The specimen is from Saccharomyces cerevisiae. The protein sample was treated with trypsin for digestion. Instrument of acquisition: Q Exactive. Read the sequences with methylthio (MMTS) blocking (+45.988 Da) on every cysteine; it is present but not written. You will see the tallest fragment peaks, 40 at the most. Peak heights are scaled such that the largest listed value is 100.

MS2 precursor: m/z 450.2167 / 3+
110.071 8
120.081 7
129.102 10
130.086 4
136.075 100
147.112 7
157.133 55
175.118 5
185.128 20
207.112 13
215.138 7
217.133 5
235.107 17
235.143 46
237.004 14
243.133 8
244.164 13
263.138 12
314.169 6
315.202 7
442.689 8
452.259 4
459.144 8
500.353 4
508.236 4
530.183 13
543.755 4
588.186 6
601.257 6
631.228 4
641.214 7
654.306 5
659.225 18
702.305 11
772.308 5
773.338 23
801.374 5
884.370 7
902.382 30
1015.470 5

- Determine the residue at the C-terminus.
  Lysine, symbol K.

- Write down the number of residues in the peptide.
  It contains 12 residues.

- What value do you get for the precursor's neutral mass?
  The expression (m/z − 1.00728) × 3 evaluates to 1347.628 Da.

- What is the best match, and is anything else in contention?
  {"VYAIEATCHAPK": "high"}

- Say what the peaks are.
    110.071 immonium H
  129.102 y1-H2O
  130.086 y1-NH3
  136.075 immonium Y
  147.112 y1
  157.133 internal AI-CO
  185.128 internal AI
  207.112 internal YA-CO
  215.138 internal IE-CO
  235.107 internal YA
  235.143 a2
  243.133 internal IE
  244.164 y2
  263.138 b2
  314.169 internal AIE
  315.202 y3
  442.689 y8-H2O(2+)
  452.259 y4
  459.144 internal ATCH
  508.236 y9(2+)
  543.755 y10(2+)
  601.257 y5
  702.305 y6
  773.338 y7
  884.370 y8-H2O
  902.382 y8
  1015.470 y9

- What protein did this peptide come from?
  Sterol 24-C-methyltransferase ERG6 (ERG6, P25087), residues 191 to 202.

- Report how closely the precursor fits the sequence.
  The deviation from the calculated m/z of 450.2178 is -2.4 ppm.

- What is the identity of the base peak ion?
  m/z 136.075, ion immonium Y, the immonium ion of tyrosine.

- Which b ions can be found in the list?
  b2.